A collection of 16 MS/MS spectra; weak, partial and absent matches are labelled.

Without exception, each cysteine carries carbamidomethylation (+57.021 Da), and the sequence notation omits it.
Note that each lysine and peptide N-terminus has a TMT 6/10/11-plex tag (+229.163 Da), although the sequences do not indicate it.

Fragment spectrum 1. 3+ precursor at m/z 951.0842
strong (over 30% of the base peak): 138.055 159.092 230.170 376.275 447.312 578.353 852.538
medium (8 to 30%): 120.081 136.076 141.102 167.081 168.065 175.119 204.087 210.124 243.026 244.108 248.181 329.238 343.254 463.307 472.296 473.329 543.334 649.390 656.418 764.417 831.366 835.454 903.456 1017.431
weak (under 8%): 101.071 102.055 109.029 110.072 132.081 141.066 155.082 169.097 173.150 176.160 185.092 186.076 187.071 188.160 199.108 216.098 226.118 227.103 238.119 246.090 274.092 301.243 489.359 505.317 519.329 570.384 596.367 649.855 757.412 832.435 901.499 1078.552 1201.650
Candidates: unidentified

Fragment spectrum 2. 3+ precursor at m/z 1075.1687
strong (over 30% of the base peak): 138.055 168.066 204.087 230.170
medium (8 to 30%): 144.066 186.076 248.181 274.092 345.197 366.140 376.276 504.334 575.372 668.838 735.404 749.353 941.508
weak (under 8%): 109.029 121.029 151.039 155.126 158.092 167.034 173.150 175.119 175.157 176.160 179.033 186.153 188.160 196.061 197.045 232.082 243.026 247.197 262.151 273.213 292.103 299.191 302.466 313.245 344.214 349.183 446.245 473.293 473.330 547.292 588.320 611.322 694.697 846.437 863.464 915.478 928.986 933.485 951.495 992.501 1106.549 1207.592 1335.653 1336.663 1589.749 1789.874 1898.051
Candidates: {"DTTSDKDDSLGS[Phospho]QQTNEQCAQK": "60%", "DTTSDKDDS[Phospho]LGSQQTNEQCAQK": "35%"}
Organism: Homo sapiens
Identified fragments (first sequence):
ion	m/z
cleaved tag	230.170
b1	345.197
y1	376.276
b2	446.245
y2	504.334
b3	547.292
y3	575.372
int DKD	588.320
b7++	611.322
b8++	668.838
y4	735.404
b5	749.353
y5-NH3	846.437
y5	863.464
y6	992.501
y7	1106.549
y8	1207.592
y9	1335.653
b8	1336.663
y12-H3PO4	1589.749
y14-H3PO4	1789.874

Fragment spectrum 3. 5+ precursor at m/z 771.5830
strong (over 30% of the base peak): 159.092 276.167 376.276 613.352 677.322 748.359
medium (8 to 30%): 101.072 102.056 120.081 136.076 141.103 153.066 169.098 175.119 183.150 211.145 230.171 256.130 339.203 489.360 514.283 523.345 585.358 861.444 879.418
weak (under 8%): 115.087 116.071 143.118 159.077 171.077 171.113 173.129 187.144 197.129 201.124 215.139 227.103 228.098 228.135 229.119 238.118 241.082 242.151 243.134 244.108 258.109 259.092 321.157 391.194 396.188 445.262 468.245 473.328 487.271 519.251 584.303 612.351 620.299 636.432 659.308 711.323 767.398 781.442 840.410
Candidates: none found

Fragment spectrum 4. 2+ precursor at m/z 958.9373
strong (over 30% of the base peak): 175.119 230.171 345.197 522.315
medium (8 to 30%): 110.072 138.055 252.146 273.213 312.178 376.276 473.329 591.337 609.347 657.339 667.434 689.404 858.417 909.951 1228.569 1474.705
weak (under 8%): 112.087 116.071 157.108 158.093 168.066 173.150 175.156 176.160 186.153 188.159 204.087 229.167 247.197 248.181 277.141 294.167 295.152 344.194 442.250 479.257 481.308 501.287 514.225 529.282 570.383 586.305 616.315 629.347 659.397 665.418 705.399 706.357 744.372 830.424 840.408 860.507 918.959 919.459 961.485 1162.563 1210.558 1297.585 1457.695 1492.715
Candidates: {"DPSGASNPSADS[Phospho]PLHR": "95%"}
Organism: Homo sapiens
Identified fragments:
ion	m/z
Imm-H	110.072
Imm-R-NH3	112.087
y1-H2O	157.108
y1-NH3	158.093
y1	175.119
cleaved tag	230.171
y2-H2O	294.167
y2-NH3	295.152
y2	312.178
b1	345.197
b2	442.250
a3	501.287
int PSGASN	514.225
y4	522.315
b3	529.282
b4	586.305
y5-H3PO4	591.337
a5	629.347
b5	657.339
y6-H3PO4	706.357
b6	744.372
a7	830.424
b7-H2O	840.408
b7	858.417
parent-H3PO4++	909.951
y9-H3PO4	961.485
y11-H3PO4	1162.563
b11-H2O	1210.558
b11	1228.569
b12-H3PO4	1297.585
y15-H3PO4	1474.705

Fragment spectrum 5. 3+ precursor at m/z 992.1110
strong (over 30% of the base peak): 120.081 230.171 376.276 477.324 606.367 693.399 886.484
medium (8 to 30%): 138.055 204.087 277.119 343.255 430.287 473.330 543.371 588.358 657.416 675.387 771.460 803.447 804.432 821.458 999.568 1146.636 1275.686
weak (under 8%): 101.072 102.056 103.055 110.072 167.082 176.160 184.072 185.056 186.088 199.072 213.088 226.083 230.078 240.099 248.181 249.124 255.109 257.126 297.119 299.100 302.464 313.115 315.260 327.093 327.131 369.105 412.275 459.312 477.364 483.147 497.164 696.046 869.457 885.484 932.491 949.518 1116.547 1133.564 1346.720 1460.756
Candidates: no confident match

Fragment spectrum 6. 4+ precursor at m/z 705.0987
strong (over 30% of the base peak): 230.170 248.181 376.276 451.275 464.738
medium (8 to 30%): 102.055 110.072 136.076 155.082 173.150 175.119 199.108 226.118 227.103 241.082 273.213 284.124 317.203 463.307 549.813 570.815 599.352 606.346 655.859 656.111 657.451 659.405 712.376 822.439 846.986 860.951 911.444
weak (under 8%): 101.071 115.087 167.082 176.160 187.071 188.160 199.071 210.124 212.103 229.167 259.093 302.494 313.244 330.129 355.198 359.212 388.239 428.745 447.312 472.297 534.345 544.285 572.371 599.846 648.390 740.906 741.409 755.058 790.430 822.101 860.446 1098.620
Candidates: unknown

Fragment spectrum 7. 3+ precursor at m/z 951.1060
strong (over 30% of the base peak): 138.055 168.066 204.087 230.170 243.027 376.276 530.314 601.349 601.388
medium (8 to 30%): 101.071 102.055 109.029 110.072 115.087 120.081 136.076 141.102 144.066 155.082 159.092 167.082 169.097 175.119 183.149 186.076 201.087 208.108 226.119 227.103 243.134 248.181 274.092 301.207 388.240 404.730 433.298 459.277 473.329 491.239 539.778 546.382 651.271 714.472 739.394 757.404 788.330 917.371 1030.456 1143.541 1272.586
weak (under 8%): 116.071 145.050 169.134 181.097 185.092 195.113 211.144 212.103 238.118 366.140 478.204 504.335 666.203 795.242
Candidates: no confident match

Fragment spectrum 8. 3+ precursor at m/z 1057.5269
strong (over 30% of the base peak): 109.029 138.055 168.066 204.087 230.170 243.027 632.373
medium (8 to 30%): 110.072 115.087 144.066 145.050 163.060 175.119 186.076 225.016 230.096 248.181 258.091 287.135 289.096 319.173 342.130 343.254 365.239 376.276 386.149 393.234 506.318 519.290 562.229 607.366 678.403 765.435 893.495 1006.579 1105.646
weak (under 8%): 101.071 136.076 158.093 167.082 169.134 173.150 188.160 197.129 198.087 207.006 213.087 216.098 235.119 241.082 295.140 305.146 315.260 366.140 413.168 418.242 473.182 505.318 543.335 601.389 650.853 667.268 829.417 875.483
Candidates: unassigned

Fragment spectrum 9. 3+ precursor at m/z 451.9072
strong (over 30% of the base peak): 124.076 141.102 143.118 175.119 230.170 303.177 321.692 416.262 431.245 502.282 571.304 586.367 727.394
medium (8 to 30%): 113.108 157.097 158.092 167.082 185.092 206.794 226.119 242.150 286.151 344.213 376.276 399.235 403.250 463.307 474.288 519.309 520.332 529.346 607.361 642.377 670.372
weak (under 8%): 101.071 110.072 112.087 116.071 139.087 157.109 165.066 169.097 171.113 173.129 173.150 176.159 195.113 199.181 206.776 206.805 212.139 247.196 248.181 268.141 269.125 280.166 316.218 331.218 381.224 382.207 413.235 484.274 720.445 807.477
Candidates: {"NSAS[Phospho]VGIIQR": "95%"}
Organism: Homo sapiens
Identified fragments:
ion	m/z
Imm-Q	101.071
Imm-R-NH3	112.087
int GI-CO	143.118
int VG	157.097
y1-H2O	157.109
y1-NH3	158.092
int GI	171.113
y1	175.119
cleaved tag	230.170
int IQ	242.150
y2-NH3	286.151
y2	303.177
a1	316.218
b1	344.213
y3-NH3	399.235
a2	403.250
b2-H2O	413.235
y3	416.262
b2	431.245
a3	474.288
b3-H2O	484.274
b3	502.282
y4	529.346
b4-H3PO4	571.304
y5	586.367
b5-H3PO4	670.372
b6-H3PO4	727.394

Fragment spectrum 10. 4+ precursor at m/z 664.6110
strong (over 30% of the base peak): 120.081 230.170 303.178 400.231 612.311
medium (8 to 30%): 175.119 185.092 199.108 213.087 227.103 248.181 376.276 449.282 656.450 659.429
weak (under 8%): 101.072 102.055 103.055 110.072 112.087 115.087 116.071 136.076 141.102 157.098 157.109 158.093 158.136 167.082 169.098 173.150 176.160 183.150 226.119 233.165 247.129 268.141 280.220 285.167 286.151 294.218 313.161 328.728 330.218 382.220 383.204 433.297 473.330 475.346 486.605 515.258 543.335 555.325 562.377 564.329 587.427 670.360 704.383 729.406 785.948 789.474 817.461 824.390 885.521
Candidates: {"KS[Phospho]PRPAGPQLFLPDPDPQR at M+1": "99%"}
Organism: Homo sapiens
Identified fragments:
ion	m/z
Imm-Q	101.072
Imm-R-NH3	112.087
Imm-F	120.081
int PA-CO	141.102
y1-H2O	157.109
y1-NH3	158.093
int PA	169.098
y1	175.119
int PD-CO	185.092
int PD	213.087
int PQ	226.119
cleaved tag	230.170
y2-H2O	285.167
y2-NH3	286.151
b1++	294.218
y2	303.178
b2-H3PO4++	328.728
y3-H2O	382.220
y3-NH3	383.204
y3	400.231
b9+++	486.605
y4	515.258
b1	587.427
y5	612.311
b2-H3PO4	656.450
b9++	729.406
b10++	785.948
y7	824.390

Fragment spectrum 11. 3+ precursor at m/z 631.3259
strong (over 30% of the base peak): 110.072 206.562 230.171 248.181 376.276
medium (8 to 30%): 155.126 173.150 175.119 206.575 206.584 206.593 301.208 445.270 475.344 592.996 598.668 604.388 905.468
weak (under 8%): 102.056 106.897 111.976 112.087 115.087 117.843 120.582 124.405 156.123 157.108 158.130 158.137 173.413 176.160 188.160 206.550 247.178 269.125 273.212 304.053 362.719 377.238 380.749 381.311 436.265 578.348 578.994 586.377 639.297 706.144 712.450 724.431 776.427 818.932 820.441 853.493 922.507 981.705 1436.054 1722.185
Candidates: {"FS[Phospho]RSSEEREVK": "50%", "FSRS[Phospho]SEEREVK": "25%", "FSRSS[Phospho]EEREVK": "20%"}
Organism: Homo sapiens
Identified fragments (first sequence):
ion	m/z
Imm-E	102.056
Imm-R-NH3	112.087
cleaved tag	230.171
y1	376.276
b1	377.238
y4++	380.749
y5-H2O++	436.265
y5++	445.270
y2	475.344
y3-H2O	586.377
parent-H3PO4+++	598.668
y3	604.388
b5-H3PO4	776.427
b6-H3PO4	905.468

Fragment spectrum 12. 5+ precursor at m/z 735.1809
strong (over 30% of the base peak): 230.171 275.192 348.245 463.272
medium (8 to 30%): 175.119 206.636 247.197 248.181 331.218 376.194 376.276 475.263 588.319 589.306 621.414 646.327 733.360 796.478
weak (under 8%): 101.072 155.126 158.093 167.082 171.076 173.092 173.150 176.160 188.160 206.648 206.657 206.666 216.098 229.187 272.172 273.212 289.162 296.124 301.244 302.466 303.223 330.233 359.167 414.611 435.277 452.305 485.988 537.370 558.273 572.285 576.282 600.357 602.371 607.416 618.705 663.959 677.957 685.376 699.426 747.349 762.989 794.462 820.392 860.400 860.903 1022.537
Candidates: none found

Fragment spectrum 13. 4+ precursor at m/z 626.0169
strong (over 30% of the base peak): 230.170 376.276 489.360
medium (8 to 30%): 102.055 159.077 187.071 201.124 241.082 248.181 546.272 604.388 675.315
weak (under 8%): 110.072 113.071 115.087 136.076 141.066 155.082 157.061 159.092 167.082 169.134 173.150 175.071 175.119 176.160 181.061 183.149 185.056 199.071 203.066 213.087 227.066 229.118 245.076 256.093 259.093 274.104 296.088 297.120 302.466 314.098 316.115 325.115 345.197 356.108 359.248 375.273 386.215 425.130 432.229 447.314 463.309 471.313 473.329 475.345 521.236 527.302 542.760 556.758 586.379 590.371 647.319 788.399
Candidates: unknown

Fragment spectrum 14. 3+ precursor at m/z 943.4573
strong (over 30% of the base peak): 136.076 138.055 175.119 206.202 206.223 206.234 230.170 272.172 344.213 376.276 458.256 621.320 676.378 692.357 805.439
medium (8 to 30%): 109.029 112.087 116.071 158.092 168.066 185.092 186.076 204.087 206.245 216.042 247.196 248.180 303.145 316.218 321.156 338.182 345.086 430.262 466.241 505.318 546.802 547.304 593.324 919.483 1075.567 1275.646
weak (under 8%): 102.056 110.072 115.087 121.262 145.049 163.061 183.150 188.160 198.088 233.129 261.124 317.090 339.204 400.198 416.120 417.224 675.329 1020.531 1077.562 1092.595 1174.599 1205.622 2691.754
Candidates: {"NNYALNTT[Phospho]ATYAEPYRPIQYR": "45%", "NNYALNTTAT[Phospho]YAEPYRPIQYR": "35%", "NNYALNTTATY[Phospho]AEPYRPIQYR": "10%", "NNYALNT[Phospho]TATYAEPYRPIQYR": "5%"}
Organism: Homo sapiens
Identified fragments (first sequence):
ion	m/z
Imm-E	102.056
Imm-R-NH3	112.087
Imm-Y	136.076
y1-NH3	158.092
y1	175.119
cleaved tag	230.170
int PY-CO	233.129
int PY	261.124
a1	316.218
y2-NH3	321.156
y2	338.182
int PIQ	339.204
b1	344.213
int PYR	417.224
a2	430.262
b2	458.256
y3	466.241
y8++	546.802
a3	593.324
b3	621.320
b4-NH3	675.329
y5	676.378
b4	692.357
b5	805.439
b6	919.483
b7	1020.531
y8-NH3	1075.567
y8	1092.595
b9-H3PO4	1174.599
b10-H3PO4	1275.646

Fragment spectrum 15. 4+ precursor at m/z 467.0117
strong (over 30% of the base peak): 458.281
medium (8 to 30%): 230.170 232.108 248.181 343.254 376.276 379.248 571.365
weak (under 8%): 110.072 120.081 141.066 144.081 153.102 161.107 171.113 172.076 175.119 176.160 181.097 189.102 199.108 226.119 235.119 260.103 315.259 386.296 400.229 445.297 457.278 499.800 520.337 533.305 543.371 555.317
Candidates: {"LDIPTGTT[Phospho]PQRK": "75%", "LDIPTGT[Phospho]TPQRK": "20%"}
Organism: Homo sapiens
Identified fragments (first sequence):
ion	m/z
int PT-CO	171.113
int PT-H2O	181.097
int PT	199.108
int PQ	226.119
cleaved tag	230.170
a1	315.259
b1	343.254
y1	376.276
y4++	379.248
b2	458.281
y7-H3PO4++	499.800
a3	543.371
b3	571.365

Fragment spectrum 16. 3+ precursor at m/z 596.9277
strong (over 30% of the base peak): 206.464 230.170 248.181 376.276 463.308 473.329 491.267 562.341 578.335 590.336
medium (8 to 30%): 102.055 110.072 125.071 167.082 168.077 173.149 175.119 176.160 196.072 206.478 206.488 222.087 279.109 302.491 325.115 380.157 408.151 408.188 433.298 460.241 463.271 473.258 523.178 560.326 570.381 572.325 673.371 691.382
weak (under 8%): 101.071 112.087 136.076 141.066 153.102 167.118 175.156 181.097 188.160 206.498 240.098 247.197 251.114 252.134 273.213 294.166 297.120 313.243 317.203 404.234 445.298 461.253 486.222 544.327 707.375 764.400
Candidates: {"SSSVTS[Phospho]S[Phospho]GEDSK": "95%"}
Organism: Homo sapiens
Identified fragments:
ion	m/z
Imm-E	102.055
cleaved tag	230.170
b1	317.203
y1	376.276
b2	404.234
y2-H2O	445.298
a3	463.271
y2	463.308
b3-H2O	473.258
b3	491.267
y3-H2O	560.326
a4	562.341
b4-H2O	572.325
y3	578.335
b4	590.336
b5-H2O	673.371
b5	691.382
y4	707.375
y5	764.400

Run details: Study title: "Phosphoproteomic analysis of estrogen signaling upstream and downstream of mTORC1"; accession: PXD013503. Taxon: Homo sapiens. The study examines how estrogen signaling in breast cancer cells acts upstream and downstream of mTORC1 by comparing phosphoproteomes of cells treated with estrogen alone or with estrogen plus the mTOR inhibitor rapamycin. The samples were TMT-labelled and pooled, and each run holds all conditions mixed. Cells digested with trypsin, TMT-labelled, phosphopeptide-enriched and fractionated; LC-MS/MS on a Q Exactive. Acquisition instrument: Q Exactive.